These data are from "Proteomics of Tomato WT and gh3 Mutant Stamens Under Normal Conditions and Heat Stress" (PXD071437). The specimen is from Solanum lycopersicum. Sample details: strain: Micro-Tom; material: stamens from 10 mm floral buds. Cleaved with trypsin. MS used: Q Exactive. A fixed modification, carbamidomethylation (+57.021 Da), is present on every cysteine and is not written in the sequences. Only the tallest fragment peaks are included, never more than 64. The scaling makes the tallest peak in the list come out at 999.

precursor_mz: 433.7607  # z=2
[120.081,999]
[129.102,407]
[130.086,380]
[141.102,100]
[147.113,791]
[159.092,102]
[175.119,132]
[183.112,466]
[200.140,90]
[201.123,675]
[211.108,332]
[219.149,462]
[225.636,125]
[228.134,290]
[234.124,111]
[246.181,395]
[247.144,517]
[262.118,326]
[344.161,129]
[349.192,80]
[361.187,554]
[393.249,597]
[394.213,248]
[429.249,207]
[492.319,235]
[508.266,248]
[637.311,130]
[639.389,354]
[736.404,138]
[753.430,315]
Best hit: LNFVFVK
How sure: 0.99
Modified residues: none | Chemical formula: C44H67N9O9 | Monoisotopic mass: 865.5062 Da | Matched intensity: 76% | Bond coverage: 6 of 6 | Protein's organism: Solanum lycopersicum | Order taken from the database: none
Peak labels:
[120.081,999] [imm F]
[129.102,407] [y1-H2O]
[130.086,380] [y1-NH3]
[141.102,100] [?]
[147.113,791] [y1]
[159.092,102] [?]
[175.119,132] [?]
[183.112,466] [?]
[200.140,90] [a2]
[201.123,675] [?]
[211.108,332] [b2-NH3]
[219.149,462] [int. FV-CO]
[225.636,125] [?]
[228.134,290] [b2]
[234.124,111] [int. NF-CO]
[246.181,395] [y2]
[247.144,517] [int. FV]
[262.118,326] [int. NF]
[344.161,129] [?]
[349.192,80] [?]
[361.187,554] [int. NFV]
[393.249,597] [y3]
[394.213,248] [int. FVF]
[429.249,207] [?]
[492.319,235] [y4]
[508.266,248] [?]
[637.311,130] [?]
[639.389,354] [y5]
[736.404,138] [y6-NH3]
[753.430,315] [y6]